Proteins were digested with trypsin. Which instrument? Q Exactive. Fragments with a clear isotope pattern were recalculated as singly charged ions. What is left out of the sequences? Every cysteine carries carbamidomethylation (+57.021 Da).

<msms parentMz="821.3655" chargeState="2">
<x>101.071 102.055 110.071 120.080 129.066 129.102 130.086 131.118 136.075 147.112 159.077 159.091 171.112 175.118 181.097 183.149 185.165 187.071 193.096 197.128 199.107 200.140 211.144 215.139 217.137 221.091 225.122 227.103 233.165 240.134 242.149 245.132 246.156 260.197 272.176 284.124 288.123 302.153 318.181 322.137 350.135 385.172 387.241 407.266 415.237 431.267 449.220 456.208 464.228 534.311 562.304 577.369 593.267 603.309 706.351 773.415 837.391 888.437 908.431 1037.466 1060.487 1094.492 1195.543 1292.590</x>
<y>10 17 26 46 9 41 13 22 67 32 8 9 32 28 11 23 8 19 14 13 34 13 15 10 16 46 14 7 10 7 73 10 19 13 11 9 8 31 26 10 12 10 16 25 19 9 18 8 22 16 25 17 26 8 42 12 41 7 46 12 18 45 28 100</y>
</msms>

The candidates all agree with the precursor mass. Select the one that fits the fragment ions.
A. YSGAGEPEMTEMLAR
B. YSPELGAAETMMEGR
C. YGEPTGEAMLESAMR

Candidate C: YGEPTGEAMLESAMR. Series b and y, matched ions: 2 for A, 1 for B and 12 for C.

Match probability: 0.99
Fragment matches: 175.118 y1; 464.228 y4; 593.267 y5; 706.351 y6; 837.391 y7; 908.431 y8; 1037.466 y9; 1094.492 y10; 1195.543 y11; 1292.590 y12; 221.091 b2; 350.135 b3; 193.096 a2; 322.137 a3; 284.124 int(GEP); 385.172 int(GEPT); 456.208 int(PTGEA); 102.055 E immonium; 136.075 Y immonium